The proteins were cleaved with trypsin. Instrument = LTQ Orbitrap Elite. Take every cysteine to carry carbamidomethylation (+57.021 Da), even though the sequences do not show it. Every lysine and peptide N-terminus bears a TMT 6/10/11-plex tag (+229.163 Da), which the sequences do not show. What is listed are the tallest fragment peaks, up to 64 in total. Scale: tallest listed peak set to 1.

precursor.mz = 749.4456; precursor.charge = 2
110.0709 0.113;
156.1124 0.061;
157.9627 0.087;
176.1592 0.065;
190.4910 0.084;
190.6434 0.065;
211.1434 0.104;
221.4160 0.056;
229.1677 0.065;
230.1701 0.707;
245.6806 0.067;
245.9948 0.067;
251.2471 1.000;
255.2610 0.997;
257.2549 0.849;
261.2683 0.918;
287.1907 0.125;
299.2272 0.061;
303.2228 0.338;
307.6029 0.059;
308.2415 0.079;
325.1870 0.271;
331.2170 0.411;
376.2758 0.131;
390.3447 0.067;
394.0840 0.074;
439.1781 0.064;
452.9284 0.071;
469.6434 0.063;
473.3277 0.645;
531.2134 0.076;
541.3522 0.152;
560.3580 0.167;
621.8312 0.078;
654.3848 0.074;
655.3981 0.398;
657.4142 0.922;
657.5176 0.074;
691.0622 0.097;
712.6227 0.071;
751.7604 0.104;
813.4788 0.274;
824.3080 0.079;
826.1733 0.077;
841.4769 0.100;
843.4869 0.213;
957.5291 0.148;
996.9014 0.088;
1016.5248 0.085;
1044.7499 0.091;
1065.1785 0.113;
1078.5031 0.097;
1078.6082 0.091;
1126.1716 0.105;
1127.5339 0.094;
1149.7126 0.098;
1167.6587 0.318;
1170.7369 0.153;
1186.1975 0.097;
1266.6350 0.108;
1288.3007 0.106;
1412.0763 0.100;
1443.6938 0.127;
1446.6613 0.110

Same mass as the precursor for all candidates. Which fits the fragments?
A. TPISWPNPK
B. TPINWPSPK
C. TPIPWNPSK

B - TPINWPSPK.

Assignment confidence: 0.99
Explained peaks: 657.4142 [y4], 230.1701 [intact tag], 473.3277 [y2], 331.2170 [b1], 655.3981 [b4], 303.2228 [a1], 1167.6587 [y8], 813.4788 [a5], 325.1870 [int(PIN)], 843.4869 [y5], 560.3580 [y3], 541.3522 [b3], 957.5291 [y6], 376.2758 [y1], 841.4769 [b5]